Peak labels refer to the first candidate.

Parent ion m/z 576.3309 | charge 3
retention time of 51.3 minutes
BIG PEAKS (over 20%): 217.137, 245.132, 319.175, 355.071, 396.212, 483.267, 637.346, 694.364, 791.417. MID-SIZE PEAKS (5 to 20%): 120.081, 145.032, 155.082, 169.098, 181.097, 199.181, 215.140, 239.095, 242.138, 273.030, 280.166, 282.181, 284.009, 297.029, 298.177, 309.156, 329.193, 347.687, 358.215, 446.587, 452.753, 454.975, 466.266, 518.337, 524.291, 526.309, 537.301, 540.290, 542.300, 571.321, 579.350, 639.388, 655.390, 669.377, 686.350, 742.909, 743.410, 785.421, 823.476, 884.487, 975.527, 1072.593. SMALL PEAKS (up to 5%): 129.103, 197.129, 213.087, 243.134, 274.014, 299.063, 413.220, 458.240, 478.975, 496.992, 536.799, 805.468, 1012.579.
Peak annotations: 329.19 y3; 483.27 y5; 242.14 y5 2+; 540.29 y6; 637.35 y7; 319.18 y7 2+; 694.36 y8; 347.69 y8 2+; 791.42 y9; 396.21 y9 2+; 452.75 y10 2+; 1072.59 y12; 536.80 y12 2+; 245.13 b2; 358.22 b3; 655.39 b6; 823.48 b8; 805.47 b8-H2O; 217.14 a2; 155.08 int. PG; 169.10 int. PA; 197.13 int. VP; 280.17 int. PTV-H2O; 282.18 int. PAL; 298.18 int. PTV; 309.16 int. PGPG; 466.27 int. PTVPA; 579.35 int. PTVPAL
Candidates, best first:
#1 MILPTVPALPGPGPGPGR [0.99]
Monoisotopic mass: 1725.9600 Da
Mass error: +6.3 ppm
Share of listed intensity explained: 66%
Cleavages seen: 10 of 17
Protein match: DNA-binding protein RFX5 (RFX5, P48382)
Residues: 383-400
Protein's organism: Homo sapiens
Neutral mass: 1725.971 Da
Residues whose order the peaks leave open: M1-I2, P4-V6, P7-A8, P14-G15, P16-R18

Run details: The sample analysed here came from Homo sapiens. Peptides were fragmented with HCD.